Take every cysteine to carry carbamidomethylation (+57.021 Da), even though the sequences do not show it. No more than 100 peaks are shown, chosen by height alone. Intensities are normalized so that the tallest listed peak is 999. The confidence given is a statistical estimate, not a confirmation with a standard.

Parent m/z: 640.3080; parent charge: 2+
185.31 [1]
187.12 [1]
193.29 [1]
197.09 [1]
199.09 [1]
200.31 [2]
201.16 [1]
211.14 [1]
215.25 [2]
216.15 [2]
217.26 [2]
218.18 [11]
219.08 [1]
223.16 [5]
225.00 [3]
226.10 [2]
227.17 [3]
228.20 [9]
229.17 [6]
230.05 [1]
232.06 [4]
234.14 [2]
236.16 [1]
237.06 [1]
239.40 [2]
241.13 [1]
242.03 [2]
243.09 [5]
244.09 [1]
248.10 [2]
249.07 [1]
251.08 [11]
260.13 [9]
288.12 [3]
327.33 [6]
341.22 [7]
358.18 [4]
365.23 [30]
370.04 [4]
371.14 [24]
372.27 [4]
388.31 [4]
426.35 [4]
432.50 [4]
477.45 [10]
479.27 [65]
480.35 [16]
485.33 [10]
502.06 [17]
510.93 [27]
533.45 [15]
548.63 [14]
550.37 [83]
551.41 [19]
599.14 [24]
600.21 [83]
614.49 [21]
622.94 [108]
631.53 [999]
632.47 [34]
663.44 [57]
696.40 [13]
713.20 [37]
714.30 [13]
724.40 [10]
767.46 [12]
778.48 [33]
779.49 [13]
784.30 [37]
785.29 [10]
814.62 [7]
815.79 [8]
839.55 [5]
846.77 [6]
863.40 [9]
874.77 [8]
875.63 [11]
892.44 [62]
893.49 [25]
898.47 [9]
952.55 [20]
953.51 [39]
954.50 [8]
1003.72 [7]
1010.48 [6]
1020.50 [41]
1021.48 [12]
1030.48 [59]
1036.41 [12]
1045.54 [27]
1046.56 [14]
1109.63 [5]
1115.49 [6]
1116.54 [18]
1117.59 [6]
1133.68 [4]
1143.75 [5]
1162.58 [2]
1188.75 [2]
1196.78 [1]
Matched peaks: 365.23 (y3) | 371.14 (b3-NH3) | 372.27 (b3-NH3 isotope) | 479.27 (y4) | 480.35 (y4 isotope) | 510.93 (y9++) | 550.37 (y5) | 551.41 (y5 isotope) | 599.14 (b5-H2O) | 600.21 (b5-NH3) | 631.53 (p-H2O++) | 663.44 (y6) | 713.20 (b6-NH3) | 714.30 (b6-NH3 isotope) | 778.48 (y7) | 779.49 (y7 isotope) | 784.30 (b7-NH3) | 785.29 (b7-NH3 isotope) | 892.44 (y8) | 893.49 (y8 isotope) | 1020.50 (y9) | 1021.48 (y9 isotope) | 1045.54 (b9-NH3) | 1046.56 (b9-NH3 isotope)
Likeliest peptide: QMQNDLANFAK - confident, 99%
Modified residues: none
Formula: C54H86N16O18S
Error: -1.0 ppm
Explained intensity: 73%
Bonds covered: 7 of 10
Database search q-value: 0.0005
Source protein: Carboxylic ester hydrolase (NWMN_2350, A0A0H3KAD5)
Residues: 420-430
Neutral mass: 1278.601 Da
Order not fixed by the main ion series: Q1-M2, F9-K11

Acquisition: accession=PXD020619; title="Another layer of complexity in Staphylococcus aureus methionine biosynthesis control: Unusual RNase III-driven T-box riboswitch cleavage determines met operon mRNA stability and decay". Species sampled: Staphylococcus aureus subsp. aureus str. Newman. Recorded for this sample: strain: Newman; material: cells; medium: chemically defined medium without methionine; treatment: methionine addition after methionine deprivation; dose: 10 mM methionine. Protein digestion was performed with trypsin. MS2 resolution: low (0.5 m/z tolerance).